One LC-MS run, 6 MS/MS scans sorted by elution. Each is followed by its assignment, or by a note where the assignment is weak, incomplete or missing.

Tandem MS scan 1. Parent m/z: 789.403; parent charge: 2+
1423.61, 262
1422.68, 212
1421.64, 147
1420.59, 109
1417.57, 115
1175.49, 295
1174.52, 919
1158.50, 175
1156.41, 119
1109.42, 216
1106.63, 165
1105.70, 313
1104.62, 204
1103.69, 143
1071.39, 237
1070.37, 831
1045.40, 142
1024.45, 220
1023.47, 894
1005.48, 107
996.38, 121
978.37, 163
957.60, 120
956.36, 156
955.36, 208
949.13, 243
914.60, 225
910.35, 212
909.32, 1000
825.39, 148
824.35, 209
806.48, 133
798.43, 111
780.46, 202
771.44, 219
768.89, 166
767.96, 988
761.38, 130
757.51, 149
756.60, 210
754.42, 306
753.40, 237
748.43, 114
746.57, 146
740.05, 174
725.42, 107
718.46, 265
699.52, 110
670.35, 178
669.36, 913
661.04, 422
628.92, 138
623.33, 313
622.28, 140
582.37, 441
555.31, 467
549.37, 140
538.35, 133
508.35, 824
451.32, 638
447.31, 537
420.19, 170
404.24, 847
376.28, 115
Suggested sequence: [TMTpro]-DAMMAMN[Deamidated]GK[TMTpro] - 98%
Mods: a TMTpro tag on the N-terminus, deamidation on N7 and a TMTpro tag on K9; Matched intensity: 27%; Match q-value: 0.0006
Identified fragments:
m/z 420.19: b1
m/z 451.32: y1
m/z 508.35: y2
m/z 622.28: b3
m/z 623.33: y3
m/z 753.40: b4
m/z 754.42: y4
m/z 780.46: precursor-H2O^2+
m/z 806.48: b5-H2O
m/z 824.35: b5
m/z 955.36: b6
m/z 956.36: b6 isotope
m/z 1070.37: b7
m/z 1071.39: b7 isotope
m/z 1109.42: b8-H2O
m/z 1158.50: y8

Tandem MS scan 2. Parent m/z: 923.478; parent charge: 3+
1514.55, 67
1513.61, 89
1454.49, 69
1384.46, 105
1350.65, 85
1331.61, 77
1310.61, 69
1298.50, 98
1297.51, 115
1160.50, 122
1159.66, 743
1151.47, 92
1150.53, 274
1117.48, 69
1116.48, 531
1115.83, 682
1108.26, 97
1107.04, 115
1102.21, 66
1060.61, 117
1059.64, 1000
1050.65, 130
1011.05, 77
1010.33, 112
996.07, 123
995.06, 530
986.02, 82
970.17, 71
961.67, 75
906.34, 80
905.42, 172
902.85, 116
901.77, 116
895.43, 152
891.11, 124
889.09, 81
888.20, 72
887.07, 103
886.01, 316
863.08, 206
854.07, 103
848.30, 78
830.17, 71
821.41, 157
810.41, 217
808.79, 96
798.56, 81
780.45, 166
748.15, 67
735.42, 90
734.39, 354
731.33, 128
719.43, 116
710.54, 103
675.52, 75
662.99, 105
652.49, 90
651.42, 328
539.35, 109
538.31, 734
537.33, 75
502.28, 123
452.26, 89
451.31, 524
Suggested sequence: [TMTpro]-QTTVSN[Deamidated]SQQAYQEAFEISK[TMTpro] - 35% / [TMTpro]-Q[Deamidated]TTVSNSQQAYQEAFEISK[TMTpro] - 25% / [TMTpro]-QTTVSNSQQ[Deamidated]AYQEAFEISK[TMTpro] - 20% / [TMTpro]-QTTVSNSQQAYQ[Deamidated]EAFEISK[TMTpro] - 10%
Identified fragments (first sequence):
m/z 451.31: y1
m/z 452.26: y1 isotope
m/z 538.31: y2
m/z 539.35: y2 isotope
m/z 651.42: y3
m/z 652.49: y3 isotope
m/z 734.39: b4
m/z 735.42: b4 isotope
m/z 780.45: y4
m/z 821.41: b5 or b12^2+
m/z 886.01: b13^2+
m/z 986.02: b15-H2O^2+
m/z 995.06: b15^2+
m/z 1050.65: b16-H2O^2+
m/z 1059.64: b16^2+
m/z 1107.04: b17-H2O^2+
m/z 1115.83: b17^2+
m/z 1150.53: b18-H2O^2+
m/z 1159.66: b18^2+
m/z 1350.65: b10
m/z 1513.61: b11
m/z 1514.55: b11 isotope

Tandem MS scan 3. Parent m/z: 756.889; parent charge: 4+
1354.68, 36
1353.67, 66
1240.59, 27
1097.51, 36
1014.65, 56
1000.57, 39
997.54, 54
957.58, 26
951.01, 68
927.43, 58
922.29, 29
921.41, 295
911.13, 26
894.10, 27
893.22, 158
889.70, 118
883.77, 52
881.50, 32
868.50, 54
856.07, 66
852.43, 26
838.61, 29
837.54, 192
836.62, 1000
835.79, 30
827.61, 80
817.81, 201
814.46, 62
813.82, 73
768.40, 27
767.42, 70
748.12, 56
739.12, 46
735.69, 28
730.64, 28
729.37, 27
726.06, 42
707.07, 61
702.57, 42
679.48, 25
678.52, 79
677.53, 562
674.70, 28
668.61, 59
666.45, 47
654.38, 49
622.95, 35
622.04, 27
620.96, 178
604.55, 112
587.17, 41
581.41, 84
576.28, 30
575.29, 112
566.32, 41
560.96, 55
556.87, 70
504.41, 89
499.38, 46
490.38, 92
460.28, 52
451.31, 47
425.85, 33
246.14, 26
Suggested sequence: [TMTpro]-YADLTEDQLPSC[Trioxidation]ESLK[TMTpro]DTIAR - 85%
Mods: a TMTpro tag on the N-terminus, trioxidation on C12 and a TMTpro tag on K16; Matched intensity: 53%; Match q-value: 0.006
Identified fragments:
m/z 246.14: y2
m/z 460.28: y4
m/z 504.41: y6^2+
m/z 575.29: y5
m/z 576.28: y5 isotope
m/z 604.55: y8^2+
m/z 620.96: b8^2+
m/z 654.38: b3
m/z 677.53: b9^2+
m/z 726.06: b10^2+
m/z 767.42: b4
m/z 768.40: b4 isotope
m/z 827.61: y12-H2O^2+
m/z 836.62: y12^2+
m/z 868.50: b5
m/z 893.22: y13^2+
m/z 997.54: b6
m/z 1014.65: y15^2+
m/z 1240.59: b8
m/z 1353.67: b9
m/z 1354.68: b9 isotope

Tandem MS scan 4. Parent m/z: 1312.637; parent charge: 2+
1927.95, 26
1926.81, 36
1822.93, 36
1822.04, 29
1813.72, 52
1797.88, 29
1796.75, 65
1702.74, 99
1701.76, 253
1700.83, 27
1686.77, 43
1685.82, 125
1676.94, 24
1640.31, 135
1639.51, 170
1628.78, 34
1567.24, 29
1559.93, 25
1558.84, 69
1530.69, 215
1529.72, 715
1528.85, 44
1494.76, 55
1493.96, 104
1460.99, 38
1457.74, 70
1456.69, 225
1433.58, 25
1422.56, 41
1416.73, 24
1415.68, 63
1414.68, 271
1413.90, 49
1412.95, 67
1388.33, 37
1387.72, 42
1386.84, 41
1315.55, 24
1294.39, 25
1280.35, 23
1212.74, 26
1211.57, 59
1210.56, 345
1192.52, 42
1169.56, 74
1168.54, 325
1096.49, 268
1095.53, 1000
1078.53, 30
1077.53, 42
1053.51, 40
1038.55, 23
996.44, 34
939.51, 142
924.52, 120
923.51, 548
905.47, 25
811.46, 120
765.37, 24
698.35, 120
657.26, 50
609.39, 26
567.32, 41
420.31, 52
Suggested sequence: [TMTpro]-DFMIQGGDFVN[Deamidated]GDGTGVASIYR - 99%
Mods: a TMTpro tag on the N-terminus and deamidation on N11; Matched intensity: 84%; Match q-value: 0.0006
Identified fragments:
m/z 420.31: b1
m/z 567.32: b2
m/z 609.39: y5
m/z 698.35: b3
m/z 765.37: y7
m/z 811.46: b4
m/z 905.47: y9-H2O
m/z 923.51: y9
m/z 924.52: y9 isotope
m/z 939.51: b5
m/z 996.44: b6
m/z 1038.55: y10
m/z 1053.51: b7
m/z 1077.53: y11-H2O
m/z 1095.53: y11
m/z 1096.49: y11 isotope
m/z 1168.54: b8
m/z 1169.56: b8 isotope
m/z 1192.52: y12-H2O
m/z 1210.56: y12
m/z 1211.57: y12 isotope
m/z 1315.55: b9
m/z 1386.84: a10
m/z 1414.68: b10
m/z 1415.68: b10 isotope
m/z 1456.69: y14
m/z 1457.74: y14 isotope
m/z 1529.72: b11
m/z 1530.69: b11 isotope
m/z 1558.84: a12
m/z 1628.78: y16
m/z 1685.82: y17
m/z 1686.77: y17 isotope
m/z 1701.76: b13
m/z 1702.74: b13 isotope
m/z 1796.75: y18-NH3
m/z 1797.88: y18-NH3 isotope
m/z 1813.72: y18
m/z 1926.81: y19
m/z 1927.95: y19 isotope

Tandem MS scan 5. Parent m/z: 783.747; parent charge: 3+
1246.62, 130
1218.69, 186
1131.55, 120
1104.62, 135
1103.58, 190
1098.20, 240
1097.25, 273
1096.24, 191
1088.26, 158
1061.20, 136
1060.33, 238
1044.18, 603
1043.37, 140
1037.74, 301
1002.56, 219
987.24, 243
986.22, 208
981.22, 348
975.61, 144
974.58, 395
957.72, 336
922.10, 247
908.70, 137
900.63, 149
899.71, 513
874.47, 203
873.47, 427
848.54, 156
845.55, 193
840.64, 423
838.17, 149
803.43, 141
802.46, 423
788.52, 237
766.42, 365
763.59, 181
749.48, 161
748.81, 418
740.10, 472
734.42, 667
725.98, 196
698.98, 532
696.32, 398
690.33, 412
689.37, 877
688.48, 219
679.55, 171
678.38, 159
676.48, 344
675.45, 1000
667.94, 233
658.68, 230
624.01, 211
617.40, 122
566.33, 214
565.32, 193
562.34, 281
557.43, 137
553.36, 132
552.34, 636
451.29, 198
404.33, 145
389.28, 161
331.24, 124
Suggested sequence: [TMTpro]-VSALLGEEDEEALHYLTR - 99%
Mods: a TMTpro tag on the N-terminus; Matched intensity: 52%; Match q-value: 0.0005; Specificity: one end was not made by the enzyme
Identified fragments:
m/z 389.28: y3
m/z 404.33: b1
m/z 552.34: y4
m/z 553.36: y4 isotope
m/z 557.43: y9-H2O^2+
m/z 562.34: b3
m/z 566.33: y9^2+
m/z 624.01: y10^2+
m/z 675.45: b4
m/z 676.48: b4 isotope
m/z 688.48: y11^2+
m/z 689.37: y5
m/z 690.33: y5 isotope
m/z 788.52: b5
m/z 802.46: y6
m/z 803.43: y6 isotope
m/z 838.17: y14^2+
m/z 845.55: b6
m/z 873.47: y7
m/z 874.47: y7 isotope
m/z 899.71: b14^2+
m/z 974.58: b7
m/z 975.61: b7 isotope
m/z 981.22: b15^2+
m/z 1002.56: y8
m/z 1037.74: b16^2+
m/z 1088.26: b17^2+
m/z 1103.58: b8
m/z 1104.62: b8 isotope
m/z 1131.55: y9
m/z 1218.69: b9
m/z 1246.62: y10

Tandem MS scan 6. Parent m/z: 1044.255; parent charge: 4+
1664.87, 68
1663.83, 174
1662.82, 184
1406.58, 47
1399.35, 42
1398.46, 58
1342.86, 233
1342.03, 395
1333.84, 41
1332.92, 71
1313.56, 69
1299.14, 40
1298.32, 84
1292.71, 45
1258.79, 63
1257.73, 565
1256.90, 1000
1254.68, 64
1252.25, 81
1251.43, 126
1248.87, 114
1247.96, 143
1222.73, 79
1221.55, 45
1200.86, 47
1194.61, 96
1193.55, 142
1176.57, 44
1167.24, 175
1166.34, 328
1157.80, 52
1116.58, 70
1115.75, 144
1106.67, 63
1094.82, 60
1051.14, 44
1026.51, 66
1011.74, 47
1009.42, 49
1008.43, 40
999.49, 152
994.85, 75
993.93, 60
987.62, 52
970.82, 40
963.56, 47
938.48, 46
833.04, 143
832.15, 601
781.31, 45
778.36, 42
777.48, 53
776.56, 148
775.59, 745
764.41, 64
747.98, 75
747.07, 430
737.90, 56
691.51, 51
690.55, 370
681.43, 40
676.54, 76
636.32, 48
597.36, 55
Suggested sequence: [TMTpro]-EAMQQADDWLGIPQVITPEEIVDPNVDEHSVMTY - 90%
Mods: a TMTpro tag on the N-terminus; Matched intensity: 52%; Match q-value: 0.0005; Specificity: one end was not made by the enzyme
Identified fragments:
m/z 636.32: b3
m/z 690.55: b9^2+
m/z 747.07: b10^2+
m/z 764.41: b4
m/z 775.59: b11^2+
m/z 832.15: b12^2+
m/z 963.56: b6
m/z 987.62: y17^2+
m/z 1094.82: y19^2+
m/z 1193.55: b8
m/z 1247.96: y22-H2O^2+ or y22-NH3^2+
m/z 1256.90: y22^2+
m/z 1342.03: y24^2+
m/z 1398.46: y25^2+
m/z 1406.58: y12
m/z 1662.82: b12
m/z 1663.83: b12 isotope

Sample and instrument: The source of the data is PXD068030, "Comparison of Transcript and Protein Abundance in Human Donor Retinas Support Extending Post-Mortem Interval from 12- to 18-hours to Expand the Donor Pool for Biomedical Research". Source organism: Homo sapiens. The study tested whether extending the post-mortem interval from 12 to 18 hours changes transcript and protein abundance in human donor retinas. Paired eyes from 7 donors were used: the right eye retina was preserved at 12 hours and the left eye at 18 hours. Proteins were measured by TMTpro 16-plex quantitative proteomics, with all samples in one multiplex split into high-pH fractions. Retina punches were lysed in SDS/TEAB by bead beating and sonication, then S-Trap trypsin digested and TMTpro 16-plex labelled. The mixture was split into 20 online high-pH fractions, then run on low-pH 140-min RP LC on an Orbitrap Eclipse with SPS-MS3. Sample conditions: material: retina (macular punch inferior to fovea); mixed in multiplex: post-mortem interval 12 h and 18 h, 7 donors; fraction: high pH fraction 22% acetonitrile. Peptides were produced with trypsin as the protease. Acquisition details: instrument Orbitrap Eclipse, fragmentation CID. The fragment scans are low resolution (about ±0.5 m/z).